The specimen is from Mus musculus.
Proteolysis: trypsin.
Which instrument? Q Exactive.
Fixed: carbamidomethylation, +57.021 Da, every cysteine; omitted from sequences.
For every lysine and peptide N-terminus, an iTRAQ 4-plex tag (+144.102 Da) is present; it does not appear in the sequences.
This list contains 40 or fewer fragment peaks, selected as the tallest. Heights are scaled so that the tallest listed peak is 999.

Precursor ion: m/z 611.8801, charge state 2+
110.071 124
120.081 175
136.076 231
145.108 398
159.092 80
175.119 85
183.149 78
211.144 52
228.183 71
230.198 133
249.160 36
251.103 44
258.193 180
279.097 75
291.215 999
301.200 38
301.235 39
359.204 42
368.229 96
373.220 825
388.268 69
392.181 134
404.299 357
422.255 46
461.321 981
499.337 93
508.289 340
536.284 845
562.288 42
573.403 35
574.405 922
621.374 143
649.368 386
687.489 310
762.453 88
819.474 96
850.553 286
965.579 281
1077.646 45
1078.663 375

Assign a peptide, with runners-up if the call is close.
LDYILGLK - 90%

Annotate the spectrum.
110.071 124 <unknown>
120.081 175 <unknown>
136.076 231 <immonium Y>
145.108 398 <intact tag>
159.092 80 <unknown>
175.119 85 <unknown>
183.149 78 <unknown>
211.144 52 <unknown>
228.183 71 <unknown>
230.198 133 <a1>
249.160 36 <unknown>
251.103 44 <DY-CO internal>
258.193 180 <b1>
279.097 75 <DY internal>
291.215 999 <y1>
301.200 38 <unknown>
301.235 39 <unknown>
359.204 42 <unknown>
368.229 96 <unknown>
373.220 825 <b2>
388.268 69 <unknown>
392.181 134 <DYI internal>
404.299 357 <y2>
422.255 46 <unknown>
461.321 981 <y3>
499.337 93 <unknown>
508.289 340 <a3>
536.284 845 <b3>
562.288 42 <unknown>
573.403 35 <unknown>
574.405 922 <y4>
621.374 143 <a4>
649.368 386 <b4>
687.489 310 <y5>
762.453 88 <b5>
819.474 96 <b6>
850.553 286 <y6>
965.579 281 <y7>
1077.646 45 <unknown>
1078.663 375 <unknown>

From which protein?
Small ribosomal subunit protein uS4 (Rps9, Q6ZWN5), residues 94 to 101.

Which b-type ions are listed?
b1, b2, b3, b4, b5 and b6.

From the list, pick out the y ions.
y1, y2, y3, y4, y5, y6 and y7.

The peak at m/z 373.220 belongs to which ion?
You are looking at b2 at m/z 373.220, which corresponds to the first 2 residues (LD), charge 1+.